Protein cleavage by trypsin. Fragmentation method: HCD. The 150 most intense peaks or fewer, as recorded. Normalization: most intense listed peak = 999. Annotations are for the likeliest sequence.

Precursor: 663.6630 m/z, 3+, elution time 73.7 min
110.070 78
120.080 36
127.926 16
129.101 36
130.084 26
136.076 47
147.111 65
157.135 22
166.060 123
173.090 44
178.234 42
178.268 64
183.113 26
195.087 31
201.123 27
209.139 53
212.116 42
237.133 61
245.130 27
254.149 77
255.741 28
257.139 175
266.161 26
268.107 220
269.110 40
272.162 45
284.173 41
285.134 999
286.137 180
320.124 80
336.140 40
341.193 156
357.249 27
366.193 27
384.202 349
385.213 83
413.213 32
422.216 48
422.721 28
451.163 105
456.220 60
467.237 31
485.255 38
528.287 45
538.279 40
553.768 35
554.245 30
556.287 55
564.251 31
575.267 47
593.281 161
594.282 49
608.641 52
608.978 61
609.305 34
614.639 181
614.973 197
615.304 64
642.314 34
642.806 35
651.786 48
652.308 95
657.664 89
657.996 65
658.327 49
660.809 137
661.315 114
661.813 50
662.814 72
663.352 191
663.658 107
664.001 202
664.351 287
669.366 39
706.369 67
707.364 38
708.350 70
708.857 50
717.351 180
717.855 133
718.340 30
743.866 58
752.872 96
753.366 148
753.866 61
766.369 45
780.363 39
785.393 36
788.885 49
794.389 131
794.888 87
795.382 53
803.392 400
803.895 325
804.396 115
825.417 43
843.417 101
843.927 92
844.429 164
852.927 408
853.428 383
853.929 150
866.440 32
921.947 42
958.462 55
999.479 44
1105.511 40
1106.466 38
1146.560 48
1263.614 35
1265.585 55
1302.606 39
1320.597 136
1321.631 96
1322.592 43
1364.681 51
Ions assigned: 147.111 -> y1; 284.173 -> y2; 341.193 -> y3; 456.220 -> y4; 593.281 -> y5; 706.369 -> y6; 843.417 -> y7; 422.216 -> y7^2; 958.462 -> y8; 1105.511 -> y9; 1320.597 -> y12; 660.809 -> y12^2; 717.351 -> y13^2; 752.872 -> y14^2; 803.392 -> y15^2; 852.927 -> y16^2; 614.639 -> y17^3; 285.134 -> b2; 384.202 -> b3; 485.255 -> b4; 556.287 -> b5; 669.366 -> b6; 1146.560 -> b11; 642.314 -> b12^2; 921.947 -> b17^2; 129.101 -> y1-H2O; 130.084 -> y1-NH3; 266.161 -> y2-H2O; 575.267 -> y5-H2O; 825.417 -> y7-H2O; 413.213 -> y7-H2O^2; 1302.606 -> y12-H2O; 652.308 -> y12-NH3^2; 708.350 -> y13-H2O^2; 743.866 -> y14-H2O^2; 794.389 -> y15-H2O^2; 844.429 -> y16-NH3^2; 366.193 -> b3-H2O; 467.237 -> b4-H2O; 538.279 -> b5-H2O; 866.440 -> b9-H2O; 1265.585 -> b12-H2O; 257.139 -> a2; 657.664 -> p-H2O^3; 173.090 -> int. TA; 183.113 -> int. VT-H2O; 195.087 -> int. GH; 201.123 -> int. VT; 209.139 -> int. HV-CO; 237.133 -> int. HV; 254.149 -> int. VTA-H2O; 272.162 -> int. VTA; 110.070 -> immonium H; 120.080 -> immonium F; 286.137 -> b2 M+1; 422.721 -> y7^2 M+1; 594.282 -> y5 M+1; 614.973 -> y17^3 M+1; 615.304 -> y17^3 M+2; 657.996 -> p-H2O^3 M+1; 658.327 -> p-H2O^3 M+2; 661.315 -> y12^2 M+1; 661.813 -> y12^2 M+2; 708.857 -> y13-H2O^2 M+1; 717.855 -> y13^2 M+1; 794.888 -> y15-H2O^2 M+1; 803.895 -> y15^2 M+1; 804.396 -> y15^2 M+2; 853.428 -> y16^2 M+1; 853.929 -> y16^2 M+2
Rank 1: FHVTALGGTFDHIHDGHK
How sure: high
Elemental formula: C90H129N27O25
Precursor mass error: +0.9 ppm
Order not shown by the fragments: G7-T9